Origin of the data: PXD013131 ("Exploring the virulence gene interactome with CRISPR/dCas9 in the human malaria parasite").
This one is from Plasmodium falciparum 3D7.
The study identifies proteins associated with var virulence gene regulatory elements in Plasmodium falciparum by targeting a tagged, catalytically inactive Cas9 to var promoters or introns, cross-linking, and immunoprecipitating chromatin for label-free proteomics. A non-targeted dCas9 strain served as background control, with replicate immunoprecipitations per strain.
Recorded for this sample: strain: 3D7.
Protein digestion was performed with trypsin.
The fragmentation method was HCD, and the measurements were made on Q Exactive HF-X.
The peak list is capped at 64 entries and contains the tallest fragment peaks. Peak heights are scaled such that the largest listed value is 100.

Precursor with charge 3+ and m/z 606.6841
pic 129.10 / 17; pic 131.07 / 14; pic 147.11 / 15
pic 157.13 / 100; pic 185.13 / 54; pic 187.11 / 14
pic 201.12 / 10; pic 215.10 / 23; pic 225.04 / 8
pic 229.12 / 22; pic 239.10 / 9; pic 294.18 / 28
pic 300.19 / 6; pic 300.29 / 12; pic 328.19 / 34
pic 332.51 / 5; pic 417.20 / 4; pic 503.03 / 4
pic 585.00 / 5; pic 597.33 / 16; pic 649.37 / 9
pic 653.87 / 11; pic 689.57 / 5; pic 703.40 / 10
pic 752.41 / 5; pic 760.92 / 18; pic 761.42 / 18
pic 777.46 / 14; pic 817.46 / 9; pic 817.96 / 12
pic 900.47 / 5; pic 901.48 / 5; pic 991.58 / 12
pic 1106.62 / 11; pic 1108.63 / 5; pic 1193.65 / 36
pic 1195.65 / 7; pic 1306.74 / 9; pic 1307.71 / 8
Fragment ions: y1-H2O = 129.10, y1 = 147.11, a2 = 157.13, b2 = 185.13, int(DV-CO) = 187.11, int(IS) = 201.12, int(DV) = 215.10, int(ID) = 229.12, y2 = 294.18, int(VIS) = 300.19, int(IDV) = 328.19, int(ISDT) = 417.20, y10²⁺ = 597.33, y5 = 649.37, y11²⁺ = 653.87, y12²⁺ = 703.40, y13-NH3²⁺ = 752.41, y13²⁺ = 760.92, y13²⁺ M+1 = 761.42, y6 = 777.46, y14²⁺ = 817.46, y14²⁺ M+1 = 817.96, y8 = 991.58, y9 = 1106.62, y10 = 1193.65, y11 = 1306.74
Assignment: ALIDVISDTLKNQIFK
Estimated confidence: high
Bonds covered: 11 of 15
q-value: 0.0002
Measured neutral mass: 1817.030 Da